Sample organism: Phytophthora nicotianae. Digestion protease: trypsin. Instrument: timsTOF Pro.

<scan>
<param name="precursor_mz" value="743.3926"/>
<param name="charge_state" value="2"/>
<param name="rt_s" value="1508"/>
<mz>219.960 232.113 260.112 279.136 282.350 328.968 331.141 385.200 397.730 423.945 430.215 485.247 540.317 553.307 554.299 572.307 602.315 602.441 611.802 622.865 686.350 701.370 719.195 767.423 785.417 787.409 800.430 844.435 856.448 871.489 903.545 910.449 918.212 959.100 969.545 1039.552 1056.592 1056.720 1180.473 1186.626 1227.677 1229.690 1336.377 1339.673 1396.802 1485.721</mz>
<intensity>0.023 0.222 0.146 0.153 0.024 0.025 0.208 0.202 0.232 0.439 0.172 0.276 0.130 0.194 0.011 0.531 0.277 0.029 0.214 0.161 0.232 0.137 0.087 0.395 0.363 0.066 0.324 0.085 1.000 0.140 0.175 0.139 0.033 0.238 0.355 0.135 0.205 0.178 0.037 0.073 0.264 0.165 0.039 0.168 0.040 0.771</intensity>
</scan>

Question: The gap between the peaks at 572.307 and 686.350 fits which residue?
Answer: With a residue mass of 114.043, asparagine (N) matches the gap of 114.043.

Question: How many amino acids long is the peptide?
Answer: 14 residues in total.

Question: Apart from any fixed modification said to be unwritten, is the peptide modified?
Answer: Yes. To be listed: carbamidomethylation on C2.

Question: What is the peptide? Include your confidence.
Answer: VC(cam)GISIAVNPEAQK (confidence 0.99)

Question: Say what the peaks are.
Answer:
mz,ion
856.448,y8
572.307,y5
785.417,y7
969.545,y9
800.430,b8
686.350,y6
232.113,a2
430.215,b4
1339.673,b13
701.370,b7
1039.552,y10-NH3
554.299,y5-H2O

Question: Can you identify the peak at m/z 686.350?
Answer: That's y6 at m/z 686.350, in other words the last 6 residues (NPEAQK), charge 1+.

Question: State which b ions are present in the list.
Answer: b4, b7, b8 and b13.